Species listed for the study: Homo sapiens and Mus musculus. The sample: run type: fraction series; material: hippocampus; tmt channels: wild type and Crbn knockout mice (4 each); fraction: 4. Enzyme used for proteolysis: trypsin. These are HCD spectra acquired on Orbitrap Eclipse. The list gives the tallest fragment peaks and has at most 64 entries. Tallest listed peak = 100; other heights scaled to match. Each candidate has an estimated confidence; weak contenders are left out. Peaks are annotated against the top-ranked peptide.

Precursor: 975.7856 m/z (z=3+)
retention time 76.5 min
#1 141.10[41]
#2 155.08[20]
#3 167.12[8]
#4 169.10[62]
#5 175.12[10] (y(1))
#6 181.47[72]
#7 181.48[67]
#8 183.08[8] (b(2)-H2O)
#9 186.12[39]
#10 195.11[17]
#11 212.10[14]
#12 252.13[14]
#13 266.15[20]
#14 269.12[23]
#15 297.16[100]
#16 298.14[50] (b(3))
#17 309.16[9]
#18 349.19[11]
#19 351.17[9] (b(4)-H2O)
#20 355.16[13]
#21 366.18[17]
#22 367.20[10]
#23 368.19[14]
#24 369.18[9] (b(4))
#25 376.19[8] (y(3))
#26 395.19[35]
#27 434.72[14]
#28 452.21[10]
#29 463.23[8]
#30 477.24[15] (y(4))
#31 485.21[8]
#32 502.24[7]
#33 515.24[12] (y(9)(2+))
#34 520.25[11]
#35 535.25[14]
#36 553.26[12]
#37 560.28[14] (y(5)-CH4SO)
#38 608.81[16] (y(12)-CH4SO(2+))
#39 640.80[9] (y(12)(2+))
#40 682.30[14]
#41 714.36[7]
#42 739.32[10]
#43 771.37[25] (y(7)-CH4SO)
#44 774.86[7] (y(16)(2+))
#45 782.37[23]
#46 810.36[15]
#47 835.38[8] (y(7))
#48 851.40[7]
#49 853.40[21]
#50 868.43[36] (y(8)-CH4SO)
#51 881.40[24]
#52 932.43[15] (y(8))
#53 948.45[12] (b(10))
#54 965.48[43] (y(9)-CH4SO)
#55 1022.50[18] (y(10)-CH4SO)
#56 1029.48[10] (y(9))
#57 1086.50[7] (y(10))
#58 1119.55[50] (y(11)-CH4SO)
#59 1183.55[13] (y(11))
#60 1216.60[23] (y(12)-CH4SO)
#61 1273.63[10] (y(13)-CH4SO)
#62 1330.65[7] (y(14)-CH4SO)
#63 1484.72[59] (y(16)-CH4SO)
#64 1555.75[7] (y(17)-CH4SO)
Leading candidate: [+42.0106]-SAPAQPPAEGTEGAAPGGGPPGPPPNM[+15.9949]TSNR
Posterior probability: 0.90
Calculated monoisotopic mass: 2924.3359 Da
Intensity explained: 39%
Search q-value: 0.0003
Source protein: Vesicle-associated membrane protein 1 (Vamp1, Q62442)
Protein positions: 2-32
Precursor neutral mass: 2924.335 Da
Residues the ladder does not order: S1-P3, Q5-G10, T11-A15, P16-G19, P25-M27, S29-N30